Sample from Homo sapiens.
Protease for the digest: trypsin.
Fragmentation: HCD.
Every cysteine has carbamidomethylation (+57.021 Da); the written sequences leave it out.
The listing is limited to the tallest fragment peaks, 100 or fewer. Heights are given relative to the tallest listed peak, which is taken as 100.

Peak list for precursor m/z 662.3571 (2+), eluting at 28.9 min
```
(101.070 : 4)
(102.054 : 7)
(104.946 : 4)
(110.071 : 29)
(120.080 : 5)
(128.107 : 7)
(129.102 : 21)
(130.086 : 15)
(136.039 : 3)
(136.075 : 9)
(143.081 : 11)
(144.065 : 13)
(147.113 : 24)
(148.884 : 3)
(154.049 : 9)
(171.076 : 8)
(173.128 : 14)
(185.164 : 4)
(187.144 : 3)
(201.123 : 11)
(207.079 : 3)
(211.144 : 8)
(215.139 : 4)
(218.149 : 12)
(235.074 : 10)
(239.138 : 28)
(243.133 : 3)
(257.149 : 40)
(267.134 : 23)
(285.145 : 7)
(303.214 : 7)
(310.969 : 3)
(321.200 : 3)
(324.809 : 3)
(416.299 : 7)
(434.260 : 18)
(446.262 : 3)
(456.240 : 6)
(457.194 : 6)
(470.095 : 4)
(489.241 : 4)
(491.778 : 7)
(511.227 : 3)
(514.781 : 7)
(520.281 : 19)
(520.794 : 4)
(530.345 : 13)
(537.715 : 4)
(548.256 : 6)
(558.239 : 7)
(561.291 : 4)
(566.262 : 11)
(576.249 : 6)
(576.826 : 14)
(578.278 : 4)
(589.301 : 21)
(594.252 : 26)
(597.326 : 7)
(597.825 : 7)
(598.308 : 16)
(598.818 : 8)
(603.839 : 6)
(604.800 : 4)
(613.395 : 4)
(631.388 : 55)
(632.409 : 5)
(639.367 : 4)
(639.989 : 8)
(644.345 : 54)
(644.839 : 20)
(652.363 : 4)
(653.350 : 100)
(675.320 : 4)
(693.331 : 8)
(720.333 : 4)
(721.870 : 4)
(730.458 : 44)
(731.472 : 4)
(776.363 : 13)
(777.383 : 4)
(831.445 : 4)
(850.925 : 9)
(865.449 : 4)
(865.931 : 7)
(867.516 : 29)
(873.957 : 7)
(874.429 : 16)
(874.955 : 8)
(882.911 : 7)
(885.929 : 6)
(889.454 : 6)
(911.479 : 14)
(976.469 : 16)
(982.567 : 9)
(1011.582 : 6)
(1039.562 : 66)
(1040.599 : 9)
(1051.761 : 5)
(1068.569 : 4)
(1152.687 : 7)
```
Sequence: (ac)-ELGDHVTNLRK
Chance of being right: 99%
PTMs: acetylation on the N-terminus | Formula: C56H94N18O19 | Mass error: +4.1 ppm | Intensity explained: 55% | Residues the ladder does not order: none
What each peak is: immonium E at 102.054, immonium H at 110.071, y1-H2O at 129.102, y1-NH3 at 130.086, a1 at 144.065, y1 at 147.113, int VT-CO at 173.128, int VT at 201.123, a2 at 257.149, b2-H2O at 267.134, b2 at 285.145, y2 at 303.214, y3 at 416.299, y7^2 at 434.260, b4 at 457.194, y8^2 at 491.778, y9^2 at 520.281, y4 at 530.345, b5-H2O at 576.249, y10^2 at 576.826, b10^2 at 589.301, b5 at 594.252, y5 at 631.388, parent-H2O^2 at 653.350, y6 at 730.458, b7-H2O at 776.363, y7 at 867.516, y9 at 1039.562